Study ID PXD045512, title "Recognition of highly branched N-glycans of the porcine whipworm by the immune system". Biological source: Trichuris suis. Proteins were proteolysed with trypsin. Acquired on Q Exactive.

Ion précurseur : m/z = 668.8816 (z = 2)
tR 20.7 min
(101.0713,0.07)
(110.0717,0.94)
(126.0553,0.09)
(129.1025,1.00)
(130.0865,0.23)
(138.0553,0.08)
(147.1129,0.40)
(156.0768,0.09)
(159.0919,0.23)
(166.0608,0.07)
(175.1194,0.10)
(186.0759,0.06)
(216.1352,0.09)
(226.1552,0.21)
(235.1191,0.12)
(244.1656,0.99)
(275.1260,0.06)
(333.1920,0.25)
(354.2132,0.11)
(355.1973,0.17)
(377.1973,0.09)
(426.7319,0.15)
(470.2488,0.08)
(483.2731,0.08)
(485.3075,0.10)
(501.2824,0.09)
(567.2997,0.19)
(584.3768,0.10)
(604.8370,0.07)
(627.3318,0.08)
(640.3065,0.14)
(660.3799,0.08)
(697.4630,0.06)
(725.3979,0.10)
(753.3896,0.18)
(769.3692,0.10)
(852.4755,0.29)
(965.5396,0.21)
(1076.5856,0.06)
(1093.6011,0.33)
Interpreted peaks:
mz,ion
147.11,y1 +K
244.17,y2 +P
485.31,y4 +LQ
584.38,y5 +V
697.46,y6 +I
604.84,y11++
640.31,b6
753.39,b7 +I
377.20,b7++
426.73,b8++ +V
965.54,b9 +L
483.27,b9++
1093.60,b10 +Q
129.10,y1-H2O
130.09,y1-NH3
226.16,y2-H2O
354.21,y3-H2O
355.20,y3-NH3
1076.59,b10-NH3
725.40,a7
101.07,imm Q
110.07,imm H
Leading candidate: KGETSHIVLQPK
ID confidence: very strong, 99%
Mods: none; Chemical formula: C59H101N17O18; Calculated monoisotopic mass: 1335.7510 Da; Bond coverage: 7 of 11; Stretches of unproven order: G2-H6